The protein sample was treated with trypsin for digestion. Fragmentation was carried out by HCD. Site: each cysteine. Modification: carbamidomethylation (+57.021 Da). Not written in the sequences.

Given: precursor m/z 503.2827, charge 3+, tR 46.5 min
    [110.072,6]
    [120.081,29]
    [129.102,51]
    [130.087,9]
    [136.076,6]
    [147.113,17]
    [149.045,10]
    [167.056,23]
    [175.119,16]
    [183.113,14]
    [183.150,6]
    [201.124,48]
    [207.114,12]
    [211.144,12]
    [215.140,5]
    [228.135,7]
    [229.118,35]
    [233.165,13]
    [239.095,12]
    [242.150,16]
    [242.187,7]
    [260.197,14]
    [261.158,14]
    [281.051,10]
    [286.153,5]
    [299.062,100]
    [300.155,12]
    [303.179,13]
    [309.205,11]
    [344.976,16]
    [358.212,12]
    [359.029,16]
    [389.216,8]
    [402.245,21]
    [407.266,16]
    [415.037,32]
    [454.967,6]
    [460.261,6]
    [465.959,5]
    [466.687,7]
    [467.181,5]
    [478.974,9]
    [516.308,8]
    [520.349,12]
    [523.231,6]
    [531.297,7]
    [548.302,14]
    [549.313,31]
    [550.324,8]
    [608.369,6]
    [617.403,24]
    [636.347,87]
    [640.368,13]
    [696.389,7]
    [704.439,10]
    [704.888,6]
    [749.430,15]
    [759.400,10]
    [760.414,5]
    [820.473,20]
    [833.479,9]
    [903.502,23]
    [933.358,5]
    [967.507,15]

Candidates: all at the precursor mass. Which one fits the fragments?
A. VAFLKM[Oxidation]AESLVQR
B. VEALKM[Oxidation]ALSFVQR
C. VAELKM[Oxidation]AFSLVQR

Answer: B (VEALKM[Oxidation]ALSFVQR). Ion types: b and y; matched: 5 for A, 14 for B and 10 for C.

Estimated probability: 99%
Fragment ions: 175.119 is y1, 303.179 is y2, 402.245 is y3, 549.313 is y4, 636.347 is y5, 749.430 is y6, 820.473 is y7, 967.507 is y8, 548.302 is y9++, 640.368 is y11++, 704.888 is y12++, 229.118 is b2, 300.155 is b3, 759.400 is b7, 286.153 is y2-NH3, 903.502 is y8-CH4SO, 516.308 is y9-CH4SO++, 608.369 is y11-CH4SO++, 201.124 is a2, 460.261 is internal-ALKM[Oxidation], 120.081 is imm F